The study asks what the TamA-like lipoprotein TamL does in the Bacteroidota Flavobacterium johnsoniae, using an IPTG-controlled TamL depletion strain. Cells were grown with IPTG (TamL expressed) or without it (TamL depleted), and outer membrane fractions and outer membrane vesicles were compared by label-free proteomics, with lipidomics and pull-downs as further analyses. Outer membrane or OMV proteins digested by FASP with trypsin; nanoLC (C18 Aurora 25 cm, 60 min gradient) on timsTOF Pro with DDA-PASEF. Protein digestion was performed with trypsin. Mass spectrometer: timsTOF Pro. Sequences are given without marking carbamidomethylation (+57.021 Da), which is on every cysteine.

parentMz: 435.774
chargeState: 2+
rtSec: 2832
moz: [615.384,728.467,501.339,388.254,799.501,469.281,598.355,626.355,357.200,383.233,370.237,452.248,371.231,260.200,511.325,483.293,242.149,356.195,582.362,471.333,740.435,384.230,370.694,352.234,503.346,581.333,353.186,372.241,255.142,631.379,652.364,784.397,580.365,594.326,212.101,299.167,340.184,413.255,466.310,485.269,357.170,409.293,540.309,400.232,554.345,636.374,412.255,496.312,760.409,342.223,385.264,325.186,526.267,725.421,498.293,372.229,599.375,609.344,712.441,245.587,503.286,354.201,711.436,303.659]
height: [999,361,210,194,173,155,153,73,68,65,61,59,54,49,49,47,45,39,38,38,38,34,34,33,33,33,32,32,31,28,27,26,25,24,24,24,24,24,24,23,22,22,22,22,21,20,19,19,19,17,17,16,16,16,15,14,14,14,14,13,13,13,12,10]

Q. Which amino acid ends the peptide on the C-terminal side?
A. K, that is, lysine.

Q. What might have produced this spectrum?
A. AAINIQLK - almost certain

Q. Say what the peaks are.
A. 260.20 = y2; 388.25 = y3; 501.34 = y4; 615.38 = y5; 728.47 = y6; 799.50 = y7; 483.29 = b5; 371.23 = y3-NH3; 598.36 = y5-NH3; 711.44 = y6-NH3; 353.19 = b4-NH3; 594.33 = b6-NH3; 242.15 = IQ internal; 356.20 = NIQ internal; 412.26 = AINI internal

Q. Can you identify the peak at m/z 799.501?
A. Identity of m/z 799.501: y7 - the last 7 residues (AINIQLK), charge 1+.

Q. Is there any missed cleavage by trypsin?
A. Missed sites: 0.

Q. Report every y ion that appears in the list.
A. y2, y3, y4, y5, y6 and y7.

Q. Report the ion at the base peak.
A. The peak at m/z 615.384 is y5: the last 5 residues (NIQLK), charge 1+.